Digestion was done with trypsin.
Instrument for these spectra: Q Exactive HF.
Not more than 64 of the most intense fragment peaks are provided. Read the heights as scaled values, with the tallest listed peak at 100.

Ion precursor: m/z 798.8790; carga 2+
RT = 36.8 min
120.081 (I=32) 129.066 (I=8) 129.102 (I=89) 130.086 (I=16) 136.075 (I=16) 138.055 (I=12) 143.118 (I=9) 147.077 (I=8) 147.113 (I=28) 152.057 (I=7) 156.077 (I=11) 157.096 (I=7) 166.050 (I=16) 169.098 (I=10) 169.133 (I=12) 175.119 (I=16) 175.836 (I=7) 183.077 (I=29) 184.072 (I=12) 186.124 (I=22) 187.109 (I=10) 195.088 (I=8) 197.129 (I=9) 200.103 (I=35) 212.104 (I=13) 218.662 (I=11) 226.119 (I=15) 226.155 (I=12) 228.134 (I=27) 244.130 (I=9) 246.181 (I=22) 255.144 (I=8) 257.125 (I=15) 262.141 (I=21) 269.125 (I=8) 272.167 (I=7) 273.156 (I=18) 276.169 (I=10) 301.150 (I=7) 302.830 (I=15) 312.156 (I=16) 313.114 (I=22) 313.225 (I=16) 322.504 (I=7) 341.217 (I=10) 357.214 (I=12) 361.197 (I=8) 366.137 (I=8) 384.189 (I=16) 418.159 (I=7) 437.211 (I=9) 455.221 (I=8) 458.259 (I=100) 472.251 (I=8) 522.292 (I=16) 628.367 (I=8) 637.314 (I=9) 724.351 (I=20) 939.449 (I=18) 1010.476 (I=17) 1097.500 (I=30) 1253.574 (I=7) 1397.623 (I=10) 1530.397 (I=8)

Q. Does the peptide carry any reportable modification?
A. None to report.

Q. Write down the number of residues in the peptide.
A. Length: 16 residues.

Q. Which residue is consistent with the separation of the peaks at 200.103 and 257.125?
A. Here the gap is 57.022, a match for glycine (G) with its residue mass of 57.021.

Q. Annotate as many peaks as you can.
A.
imm. F 120.081
y1-18 129.102
y1-17 130.086
y1 147.113
b2-17 183.077
b2 200.103
internal-SGV-18 226.119
internal-SGV 244.130
y2 246.181
b3 257.125
internal-GSGV 301.150
y3-18 357.214
internal-SQSD 418.159
y4 522.292
y5 637.314
y6 724.351
y8 939.449
y9 1010.476
y10 1097.500

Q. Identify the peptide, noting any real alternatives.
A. AQGSGVSASQSDFEVK (confident)